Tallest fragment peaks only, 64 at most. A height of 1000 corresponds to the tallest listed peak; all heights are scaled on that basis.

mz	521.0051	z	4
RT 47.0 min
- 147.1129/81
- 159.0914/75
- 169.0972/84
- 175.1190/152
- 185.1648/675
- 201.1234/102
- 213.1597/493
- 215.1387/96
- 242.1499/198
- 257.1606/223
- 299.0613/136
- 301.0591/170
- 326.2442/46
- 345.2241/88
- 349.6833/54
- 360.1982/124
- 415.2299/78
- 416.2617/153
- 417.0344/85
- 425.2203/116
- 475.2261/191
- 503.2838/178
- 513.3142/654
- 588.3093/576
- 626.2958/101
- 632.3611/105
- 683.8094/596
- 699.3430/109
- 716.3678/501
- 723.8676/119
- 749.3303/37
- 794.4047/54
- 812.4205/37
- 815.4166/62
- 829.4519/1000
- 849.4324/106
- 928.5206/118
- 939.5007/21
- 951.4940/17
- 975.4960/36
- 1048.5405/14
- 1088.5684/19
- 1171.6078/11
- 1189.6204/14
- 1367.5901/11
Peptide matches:
#1 RLQAGHGEWTDDMAPALGR | 90%
PTMs: none
Molecular formula: C88H137N29O28S
Calculated monoisotopic mass: 2079.9909 Da
Precursor mass error: +0.2 ppm
Share of listed intensity explained: 32%
Protein's organism: Mus musculus
Neutral mass: 2079.991 Da
Order taken from the database: R1-E8, W9-D11, L17-G18
Marked peaks:
- 147.1129/81 = ?
- 159.0914/75 = imm W
- 169.0972/84 = ?
- 175.1190/152 = y1
- 185.1648/675 = ?
- 201.1234/102 = ?
- 213.1597/493 = ?
- 215.1387/96 = ?
- 242.1499/198 = int(ALG)
- 257.1606/223 = y5^2
- 299.0613/136 = ?
- 301.0591/170 = ?
- 326.2442/46 = ?
- 345.2241/88 = y3
- 349.6833/54 = y7-17^2
- 360.1982/124 = ?
- 415.2299/78 = ?
- 416.2617/153 = y4
- 417.0344/85 = ?
- 425.2203/116 = b8^2
- 475.2261/191 = ?
- 503.2838/178 = ?
- 513.3142/654 = y5
- 588.3093/576 = ?
- 626.2958/101 = b11^2
- 632.3611/105 = ?
- 683.8094/596 = b12^2
- 699.3430/109 = ?
- 716.3678/501 = ?
- 723.8676/119 = ?
- 749.3303/37 = b13^2
- 794.4047/54 = ?
- 812.4205/37 = ?
- 815.4166/62 = ?
- 829.4519/1000 = ?
- 849.4324/106 = b8
- 928.5206/118 = ?
- 939.5007/21 = ?
- 951.4940/17 = ?
- 975.4960/36 = ?
- 1048.5405/14 = ?
- 1088.5684/19 = ?
- 1171.6078/11 = ?
- 1189.6204/14 = ?
- 1367.5901/11 = ?
Looks chimeric with: IVLQIDNAR (2+), giving b2 213.1597, b3 326.2442, y3 360.1982, y4 475.2261, y5 588.3093, y6 716.3678, y7 829.4519, y8 928.5206

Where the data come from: Organism(s): Mus musculus. Experimental condition: material: nuclear extract; extract: GFP-trap immunoprecipitate. The digest was prepared with trypsin. Run on Q Exactive HF-X, fragmented with HCD.